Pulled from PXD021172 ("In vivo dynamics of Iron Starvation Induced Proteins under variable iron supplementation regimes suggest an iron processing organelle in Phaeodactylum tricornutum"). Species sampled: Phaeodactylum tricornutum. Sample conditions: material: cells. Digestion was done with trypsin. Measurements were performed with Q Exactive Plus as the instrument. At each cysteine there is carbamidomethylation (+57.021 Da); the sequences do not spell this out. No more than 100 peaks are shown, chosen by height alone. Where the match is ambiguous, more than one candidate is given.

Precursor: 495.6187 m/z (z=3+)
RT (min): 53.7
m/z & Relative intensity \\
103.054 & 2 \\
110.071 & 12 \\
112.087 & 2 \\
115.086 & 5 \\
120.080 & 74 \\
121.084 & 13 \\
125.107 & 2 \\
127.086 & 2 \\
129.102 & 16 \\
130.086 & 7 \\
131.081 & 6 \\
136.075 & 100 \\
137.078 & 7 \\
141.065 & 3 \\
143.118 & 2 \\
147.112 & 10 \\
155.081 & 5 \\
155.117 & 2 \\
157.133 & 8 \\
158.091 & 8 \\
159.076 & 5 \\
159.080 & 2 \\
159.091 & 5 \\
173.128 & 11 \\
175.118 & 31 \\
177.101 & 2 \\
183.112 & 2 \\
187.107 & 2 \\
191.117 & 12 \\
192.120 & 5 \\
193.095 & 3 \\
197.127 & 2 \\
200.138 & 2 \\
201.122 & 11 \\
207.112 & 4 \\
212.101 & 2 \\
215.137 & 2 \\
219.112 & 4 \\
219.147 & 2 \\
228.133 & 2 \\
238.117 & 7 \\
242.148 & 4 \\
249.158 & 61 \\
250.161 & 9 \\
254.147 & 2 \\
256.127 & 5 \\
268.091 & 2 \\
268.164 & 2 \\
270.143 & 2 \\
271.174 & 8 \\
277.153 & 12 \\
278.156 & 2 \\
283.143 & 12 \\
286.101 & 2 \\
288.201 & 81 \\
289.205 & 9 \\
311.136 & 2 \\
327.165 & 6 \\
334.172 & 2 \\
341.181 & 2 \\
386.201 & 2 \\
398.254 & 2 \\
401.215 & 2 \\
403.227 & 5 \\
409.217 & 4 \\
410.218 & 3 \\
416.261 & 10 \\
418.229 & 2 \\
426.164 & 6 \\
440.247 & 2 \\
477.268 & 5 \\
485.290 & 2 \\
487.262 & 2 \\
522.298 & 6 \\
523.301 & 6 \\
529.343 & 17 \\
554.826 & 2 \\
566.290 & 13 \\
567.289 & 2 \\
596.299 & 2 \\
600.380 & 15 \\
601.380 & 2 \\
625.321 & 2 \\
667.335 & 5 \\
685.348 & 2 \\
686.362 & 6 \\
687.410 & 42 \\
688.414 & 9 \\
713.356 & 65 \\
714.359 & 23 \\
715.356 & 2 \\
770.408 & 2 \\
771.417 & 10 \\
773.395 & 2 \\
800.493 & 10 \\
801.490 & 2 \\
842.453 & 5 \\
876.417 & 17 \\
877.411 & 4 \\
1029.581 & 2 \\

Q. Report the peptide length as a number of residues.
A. Residues: 15.

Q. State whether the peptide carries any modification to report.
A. None to report.

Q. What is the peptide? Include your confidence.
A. LSSAPGTALSALQLR (0.99)

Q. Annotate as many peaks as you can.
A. 112.09 is Imm-R-NH3, 158.09 is y1-NH3, 173.13 is a2, 175.12 is y1, 183.11 is b2-H2O, 201.12 is b2, 238.12 is internal-SAP-H2O, 256.13 is internal-SAP, 270.14 is b3-H2O, 271.17 is y2-NH3, 288.20 is y2, 289.21 is y2 iso1, 327.17 is internal-APGT, 341.18 is b4-H2O, 416.26 is y3, 440.25 is internal-PGTAL, 529.34 is y4, 554.83 is y11-H2O^2+, 596.30 is b7-H2O, 600.38 is y5, 601.38 is y5 iso1, 667.34 is b8-H2O, 685.35 is b8, 687.41 is y6, 688.41 is y6 iso1, 800.49 is y7, 801.49 is y7 iso1
Probable co-eluting peptide: LYFYDLR, charge 2, m/z 495.26; its peaks: 277.15 is b2, 403.23 is y3, 566.29 is y4, 713.36 is y5, 876.42 is y6